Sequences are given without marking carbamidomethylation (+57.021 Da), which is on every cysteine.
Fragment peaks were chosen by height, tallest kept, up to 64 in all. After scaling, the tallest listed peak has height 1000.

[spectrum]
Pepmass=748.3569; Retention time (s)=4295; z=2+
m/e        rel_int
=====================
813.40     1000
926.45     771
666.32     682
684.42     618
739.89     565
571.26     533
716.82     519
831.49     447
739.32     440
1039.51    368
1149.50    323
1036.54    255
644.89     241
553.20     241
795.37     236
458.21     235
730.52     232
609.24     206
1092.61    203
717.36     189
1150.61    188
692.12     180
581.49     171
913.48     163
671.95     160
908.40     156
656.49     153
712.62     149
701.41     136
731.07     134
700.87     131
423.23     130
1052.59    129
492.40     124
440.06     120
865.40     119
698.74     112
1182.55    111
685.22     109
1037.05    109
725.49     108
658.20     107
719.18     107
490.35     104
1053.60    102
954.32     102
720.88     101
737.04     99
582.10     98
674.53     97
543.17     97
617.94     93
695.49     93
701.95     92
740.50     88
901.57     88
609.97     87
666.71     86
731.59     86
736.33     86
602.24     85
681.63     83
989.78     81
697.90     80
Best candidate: AFQGPSLYAADEAR
ID confidence: highly likely, 90%
Could also be: -
Formula: C66H98N18O22; Monoisotopic mass: 1494.7103 Da; Precursor error: -7.4 ppm; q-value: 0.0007; Species: Prymnesium parvum; Residues the ladder does not order: A1-Q3, P5-S6, Y8-A10, D11-R14
Ion assignments:
y4 490.35
y7 795.37
y8 908.40
y10 1092.61
y11 1149.50
b7 701.41
b6-NH3 571.26
parent-H2O++ 739.32
y11 M+1 1150.61

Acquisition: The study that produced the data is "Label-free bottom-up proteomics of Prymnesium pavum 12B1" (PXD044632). Sample origin: Prymnesium parvum. Sample details: strain: 12B1; material: lyophilized cell pellet; extract: tryptic peptides (urea/SDS lysate). Enzyme: trypsin. Setup: Orbitrap Fusion, CID. Fragment m/z values are accurate only to about 0.5.